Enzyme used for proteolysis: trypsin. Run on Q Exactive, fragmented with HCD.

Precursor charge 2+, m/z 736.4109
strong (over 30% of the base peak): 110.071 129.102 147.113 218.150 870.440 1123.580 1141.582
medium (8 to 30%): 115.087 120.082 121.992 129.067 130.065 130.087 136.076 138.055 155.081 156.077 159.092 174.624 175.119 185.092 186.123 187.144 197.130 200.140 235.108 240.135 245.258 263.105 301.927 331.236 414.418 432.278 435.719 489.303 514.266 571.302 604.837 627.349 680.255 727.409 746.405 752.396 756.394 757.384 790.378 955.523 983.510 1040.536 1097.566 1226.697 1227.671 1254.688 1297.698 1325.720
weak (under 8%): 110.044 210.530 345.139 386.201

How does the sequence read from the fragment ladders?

The precursor, m/z 736.4109 with charge state 2+, has neutral mass 1470.807 Da.

y series, C-terminal residue first, counted from water plus a proton (19.018):
y1 147.113: +128.095 = K
y2 218.150: +71.037 = A
y3 331.236: +113.086 = L/I
y4 432.278: +101.042 = T
y5 489.303: +57.025 = G
Delta (MH+ - last y): 982.51 = a stretch that the mass alone does not identify

b ladder as read from the N-terminus, with a proton (1.007) as the base:
b(n) 514.266: +513.259 = a stretch that the mass alone does not identify
b(n) 627.349: +113.083 = L/I
b(n) 756.394: +129.045 = E
b(n) 870.440: +114.046 = N
b(n) 983.510: +113.070 = L/I
b(n) 1040.536: +57.026 = G
b(n) 1141.582: +101.046 = T
b(n) 1325.720: +184.138 = a mass that would fit A + L/I
MH+ less water exceeds the last b ion by 128.08, corresponding to K

Reading, N- to C-terminus: <gap 513.259>LENLGTLAK (unresolved stretches are given as masses). Leu and Ile weigh the same, so both are written L.

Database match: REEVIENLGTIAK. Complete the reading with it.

513.259: REEV, 513.255 by calculation
The peptide's calculated mass is 1470.804 Da.

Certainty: almost certain, 99%
Ions assigned: 147.113 = y1 | 218.150 = y2 | 331.236 = y3 | 432.278 = y4 | 489.303 = y5 | 514.266 = b4 | 627.349 = b5 | 756.394 = b6 | 870.440 = b7 | 435.719 = b7++ | 983.510 = b8 | 1040.536 = b9 | 1141.582 = b10 | 571.302 = b10++ | 1254.688 = b11 | 1325.720 = b12 | 129.102 = y1-H2O | 130.087 = y1-NH3 | 200.140 = y2-H2O | 1297.698 = y12-H2O | 1123.580 = b10-H2O | 955.523 = a8 | 727.409 = parent-H2O++